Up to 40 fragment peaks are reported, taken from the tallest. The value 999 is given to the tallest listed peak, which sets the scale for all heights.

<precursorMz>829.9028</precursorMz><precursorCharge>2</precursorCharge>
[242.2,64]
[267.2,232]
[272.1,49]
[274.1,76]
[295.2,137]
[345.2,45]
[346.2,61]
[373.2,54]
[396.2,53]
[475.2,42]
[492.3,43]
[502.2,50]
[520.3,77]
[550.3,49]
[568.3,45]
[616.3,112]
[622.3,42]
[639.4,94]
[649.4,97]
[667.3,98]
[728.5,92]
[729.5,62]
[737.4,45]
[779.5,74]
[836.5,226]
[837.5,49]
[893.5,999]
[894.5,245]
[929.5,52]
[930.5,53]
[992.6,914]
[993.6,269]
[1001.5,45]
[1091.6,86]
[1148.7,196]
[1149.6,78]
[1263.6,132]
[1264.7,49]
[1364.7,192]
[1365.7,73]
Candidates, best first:
1. FFTDGVVGGYGNVNGR, confident, 99%
PTMs: none
Chemical formula: C74H107N21O23
Calculated monoisotopic mass: 1657.7849 Da
Error: +3.7 ppm
Share of listed intensity explained: 84%
Source protein: Carboxyl transferase (Nmar_0272, A9A340)
Protein positions: 70-85
Species: Nitrosopumilus maritimus
Neutral mass: 1657.791 Da
Residues whose order the peaks leave open: G11-V13, N14-R16
Annotation:
a_2+	267.2
b_2+	295.2
y_3+	346.2
b_3+	396.2
b_5-H2O+	550.3
b_5+	568.3
y_6+	616.3
a_6+	639.4
b_6-H2O+	649.4
b_6+	667.3
y_7+	779.5
y_8+	836.5
y_8+ iso1	837.5
y_9+	893.5
y_9+ iso1	894.5
y_10+	992.6
y_10+ iso1	993.6
y_11+	1091.6
y_12+	1148.7
y_12+ iso1	1149.6
y_13+	1263.6
y_13+ iso1	1264.7
y_14+	1364.7
y_14+ iso1	1365.7

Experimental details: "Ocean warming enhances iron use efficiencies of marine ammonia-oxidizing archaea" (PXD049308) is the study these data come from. The sample is from Nitrosopumilus maritimus SCM1. Peptides were produced with trypsin as the protease. Which instrument? Orbitrap Fusion. Expect fragment mass errors of up to 0.5 m/z.